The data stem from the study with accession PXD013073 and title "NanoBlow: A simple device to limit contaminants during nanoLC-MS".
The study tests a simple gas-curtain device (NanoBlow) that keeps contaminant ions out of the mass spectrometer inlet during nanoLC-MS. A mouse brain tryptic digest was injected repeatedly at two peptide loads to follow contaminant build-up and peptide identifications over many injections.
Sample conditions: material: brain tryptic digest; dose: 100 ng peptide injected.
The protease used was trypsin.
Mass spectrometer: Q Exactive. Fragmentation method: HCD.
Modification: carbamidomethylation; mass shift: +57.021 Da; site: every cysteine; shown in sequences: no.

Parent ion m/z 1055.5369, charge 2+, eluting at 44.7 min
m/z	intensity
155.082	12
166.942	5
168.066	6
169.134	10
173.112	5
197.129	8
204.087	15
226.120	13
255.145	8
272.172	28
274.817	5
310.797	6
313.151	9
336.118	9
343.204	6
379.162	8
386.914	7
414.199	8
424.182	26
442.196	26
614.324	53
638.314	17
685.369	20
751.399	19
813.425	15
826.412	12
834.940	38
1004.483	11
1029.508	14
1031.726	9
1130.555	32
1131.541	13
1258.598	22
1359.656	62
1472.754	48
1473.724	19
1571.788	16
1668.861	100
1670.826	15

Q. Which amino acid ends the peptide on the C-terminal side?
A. It is arginine (R).

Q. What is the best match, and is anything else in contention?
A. GPASEPVLTQTSEQAPSSAPR (prob. 0.99)

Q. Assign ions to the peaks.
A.
- y2, 272.172
- y3, 343.204
- y6, 614.324
- y7, 685.369
- y8, 813.425
- y10, 1029.508
- y11, 1130.555
- y12, 1258.598
- y13, 1359.656
- y14, 1472.754
- y15, 1571.788
- y16, 1668.861
- y16^2, 834.940
- b2, 155.082
- b3, 226.120
- b4, 313.151
- b5, 442.196
- b7, 638.314
- b8, 751.399
- y2-NH3, 255.145
- y16-NH3^2, 826.412
- b5-H2O, 424.182
- a5, 414.199
- internal-PV-CO, 169.134
- internal-PV, 197.129

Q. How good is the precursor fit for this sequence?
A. The calculated m/z is 1055.5242, so the error is +12.0 ppm.

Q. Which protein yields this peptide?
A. Receptor-type tyrosine-protein phosphatase delta (Ptprd, Q64487), residues 402 to 422.

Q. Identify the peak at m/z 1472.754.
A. For m/z 1472.754, the assignment is y14: the last 14 residues (LTQTSEQAPSSAPR), charge 1+.